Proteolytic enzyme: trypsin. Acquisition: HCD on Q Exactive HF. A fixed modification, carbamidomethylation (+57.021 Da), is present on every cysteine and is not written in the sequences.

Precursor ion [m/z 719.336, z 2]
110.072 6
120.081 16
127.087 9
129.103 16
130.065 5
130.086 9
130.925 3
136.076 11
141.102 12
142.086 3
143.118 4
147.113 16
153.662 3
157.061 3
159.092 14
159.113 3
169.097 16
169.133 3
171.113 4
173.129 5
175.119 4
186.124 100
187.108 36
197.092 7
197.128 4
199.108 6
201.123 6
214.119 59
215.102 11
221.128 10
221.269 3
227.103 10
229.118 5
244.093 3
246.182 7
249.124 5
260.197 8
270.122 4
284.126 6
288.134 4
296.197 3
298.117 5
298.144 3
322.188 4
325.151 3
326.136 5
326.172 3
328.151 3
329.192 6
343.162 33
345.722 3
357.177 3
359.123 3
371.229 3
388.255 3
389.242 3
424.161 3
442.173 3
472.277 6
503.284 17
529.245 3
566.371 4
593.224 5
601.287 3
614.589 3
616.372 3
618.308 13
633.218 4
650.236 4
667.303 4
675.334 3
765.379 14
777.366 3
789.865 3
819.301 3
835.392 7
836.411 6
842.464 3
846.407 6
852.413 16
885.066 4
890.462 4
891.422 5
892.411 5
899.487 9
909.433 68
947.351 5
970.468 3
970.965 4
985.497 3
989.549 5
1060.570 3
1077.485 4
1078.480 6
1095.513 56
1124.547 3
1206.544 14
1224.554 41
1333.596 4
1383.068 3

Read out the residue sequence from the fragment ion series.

Given a precursor m/z of 719.336 and a charge of 2+, the neutral mass equals 1436.657 Da.

y ions, from the C-terminus, starting at water plus a proton (19.018):
y1 147.113: +128.095 = K
y2 260.197: +113.084 = L/I
y3 389.242: +129.045 = E
y4 503.284: +114.042 = N
y5 618.308: +115.024 = D
y6 765.379: +147.071 = F
y7 852.413: +87.034 = S
y8 909.433: +57.020 = G
y9 1095.513: +186.080 = W
y10 1224.554: +129.041 = E
The whole peptide (MH+) lies 213.11 above the last y ion, matching maybe G + R, or N + V; order not shown

b-ion ladder, read starting at the N-terminus, from a single proton (1.007):
b2 214.119: +213.112 = maybe G + R, or N + V; order not shown
b3 343.162: +129.043 = E
b4 529.245: +186.083 = W

The steps fix {213.112}EWGSFDNELK, where a mass stands for residues that they leave open. L stands for leucine or isoleucine, which have the same mass.

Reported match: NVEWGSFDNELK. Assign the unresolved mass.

NV accounts for the 213.112 gap (calc. 213.111).
Calculated mass 1436.657 Da; observed 1436.657 Da.

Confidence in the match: almost certain
Peak identities: 186.124 a2, 909.433 y8, 214.119 b2, 1095.513 y9, 1224.554 y10, 343.162 b3, 503.284 y4, 147.113 y1, 852.413 y7, 129.103 y1-H2O, 120.081 immonium F, 159.092 immonium W, 765.379 y6, 1206.544 y10-H2O, 618.308 y5, 130.086 y1-NH3, 260.197 y2, 835.392 y7-NH3, 197.092 b2-NH3, 1078.480 y9-NH3, 201.123 VE-CO internal, 891.422 y8-H2O, 892.411 y8-NH3, 229.118 VE internal, 326.136 b3-NH3, 371.229 y3-H2O, 389.242 y3, 357.177 NEL internal, 601.287 y5-NH3, 529.245 b4, 359.123 DNE internal, 244.093 NE internal, 325.151 b3-H2O